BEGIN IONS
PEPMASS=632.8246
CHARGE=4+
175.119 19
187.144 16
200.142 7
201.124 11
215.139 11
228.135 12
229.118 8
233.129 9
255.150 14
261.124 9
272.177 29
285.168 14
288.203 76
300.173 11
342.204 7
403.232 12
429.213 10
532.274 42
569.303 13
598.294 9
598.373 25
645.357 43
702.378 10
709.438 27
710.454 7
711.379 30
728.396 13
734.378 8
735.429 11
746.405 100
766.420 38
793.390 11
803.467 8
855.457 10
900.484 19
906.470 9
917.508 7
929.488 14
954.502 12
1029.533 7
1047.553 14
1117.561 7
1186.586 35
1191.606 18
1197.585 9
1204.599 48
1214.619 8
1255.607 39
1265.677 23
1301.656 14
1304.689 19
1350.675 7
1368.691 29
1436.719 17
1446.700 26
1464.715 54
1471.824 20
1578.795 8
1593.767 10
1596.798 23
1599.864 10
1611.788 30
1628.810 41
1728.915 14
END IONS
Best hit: none found
Observed mass: 2527.269 Da

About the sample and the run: Species of origin: Enterobacter cloacae. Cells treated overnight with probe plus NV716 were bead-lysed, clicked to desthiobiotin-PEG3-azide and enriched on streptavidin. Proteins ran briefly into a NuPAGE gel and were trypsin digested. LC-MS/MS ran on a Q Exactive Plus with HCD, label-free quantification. Conditions of this sample: strain: ATCC 23355; material: cell lysate; extract: streptavidin enrichment of click-labelled proteins. Protease: trypsin. The instrument used was Q Exactive Plus. Fragment m/z values are singly charged equivalents where a charge could be assigned, and as recorded otherwise.